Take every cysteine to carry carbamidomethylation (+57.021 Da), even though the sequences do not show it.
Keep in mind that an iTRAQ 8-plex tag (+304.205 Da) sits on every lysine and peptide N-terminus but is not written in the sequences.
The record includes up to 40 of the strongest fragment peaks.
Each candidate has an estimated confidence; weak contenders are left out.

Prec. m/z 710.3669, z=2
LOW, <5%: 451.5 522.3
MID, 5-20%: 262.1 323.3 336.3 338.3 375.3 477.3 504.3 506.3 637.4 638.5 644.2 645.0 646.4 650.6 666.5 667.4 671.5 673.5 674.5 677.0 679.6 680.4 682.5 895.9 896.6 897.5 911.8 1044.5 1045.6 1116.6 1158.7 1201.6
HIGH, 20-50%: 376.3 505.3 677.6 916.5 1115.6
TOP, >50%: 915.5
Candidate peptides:
1) AEPPSVSGESR (confidence 80%)
Peak assignments: 262.1: y_2, 376.3: b_1, 477.3: a_2, 505.3: b_2, 506.3: b_2 iso1, 671.5: a_4, 897.5: y_9-H2O, 915.5: y_9, 916.5: y_9 iso1, 1044.5: y_10, 1045.6: y_10 iso1, 1158.7: b_9

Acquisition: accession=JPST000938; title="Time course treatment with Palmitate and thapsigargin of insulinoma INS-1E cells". This one is from Rattus rattus. Sample conditions: material: INS-1E insulinoma cells; strain: INS-1E. Enzymatic digestion was performed using trypsin. The spectra come from LTQ Orbitrap Velos, and fragmentation was by CID. Expect fragment mass errors of up to 0.5 m/z.